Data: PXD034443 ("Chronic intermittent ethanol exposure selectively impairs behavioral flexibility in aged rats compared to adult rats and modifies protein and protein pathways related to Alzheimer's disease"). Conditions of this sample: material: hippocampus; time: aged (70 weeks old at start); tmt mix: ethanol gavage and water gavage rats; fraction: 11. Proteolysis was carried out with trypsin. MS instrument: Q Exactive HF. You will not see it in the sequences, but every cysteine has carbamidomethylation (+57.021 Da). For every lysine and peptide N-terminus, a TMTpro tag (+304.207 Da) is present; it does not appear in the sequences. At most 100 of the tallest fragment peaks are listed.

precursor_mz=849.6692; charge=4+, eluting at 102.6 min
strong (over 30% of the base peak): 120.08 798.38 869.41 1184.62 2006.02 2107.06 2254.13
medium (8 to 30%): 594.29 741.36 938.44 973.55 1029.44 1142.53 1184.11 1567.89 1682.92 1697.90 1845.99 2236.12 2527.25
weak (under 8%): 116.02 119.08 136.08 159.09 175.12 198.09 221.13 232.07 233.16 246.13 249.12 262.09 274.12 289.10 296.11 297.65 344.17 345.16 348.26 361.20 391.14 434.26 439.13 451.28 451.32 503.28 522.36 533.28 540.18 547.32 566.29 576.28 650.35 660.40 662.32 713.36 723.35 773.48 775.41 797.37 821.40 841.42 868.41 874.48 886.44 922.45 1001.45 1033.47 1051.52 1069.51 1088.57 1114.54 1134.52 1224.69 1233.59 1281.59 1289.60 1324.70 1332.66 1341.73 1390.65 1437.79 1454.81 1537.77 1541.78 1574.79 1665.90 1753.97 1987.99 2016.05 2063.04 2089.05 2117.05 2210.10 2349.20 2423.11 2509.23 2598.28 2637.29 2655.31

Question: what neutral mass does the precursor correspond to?
3394.648 Da, i.e. (m/z − 1.00728) × 4.

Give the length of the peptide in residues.
Residue count: 25.

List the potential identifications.
ECFGACLFTCYDLLRPDVVLETAWR
ID confidence: high, 99%

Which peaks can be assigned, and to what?
120.08  immonium F
136.08  immonium Y
159.09  immonium W
175.12  y1
221.13  int(FT-CO)
232.07  int(AC)
246.13  int(CL-CO)
249.12  int(FT)
262.09  int(TC)
274.12  int(CL)
289.10  int(GAC)
344.17  y2-NH3
345.16  int(ACL)
361.20  y2
434.26  b1
439.13  int(CYD)
533.28  y4
540.18  int(TCYD)
566.29  a2
576.28  b2-H2O
594.29  b2
662.32  y5
713.36  a3
723.35  b3-H2O
741.36  b3
775.41  y6
798.38  b4
841.42  a5
869.41  b5
874.48  y7
973.55  y8
1001.45  a6
1029.44  b6
1088.57  y9
1114.54  a7
1142.53  b7
1184.11  y19++
1184.62  y19++ M+1
1289.60  b8
1324.70  y11-NH3
1341.73  y11
1390.65  b9
1437.79  y12-NH3
1454.81  y12
1567.89  y13
1665.90  y14-NH3
1682.92  y14
1845.99  y15
1987.99  y16-H2O
2006.02  y16
2089.05  y17-H2O
2107.06  y17
2236.12  y18-H2O
2254.13  y18
2349.20  y19-H2O
2423.11  b17
2509.23  y20-H2O
2527.25  y20
2598.28  y21
2637.29  y22-H2O
2655.31  y22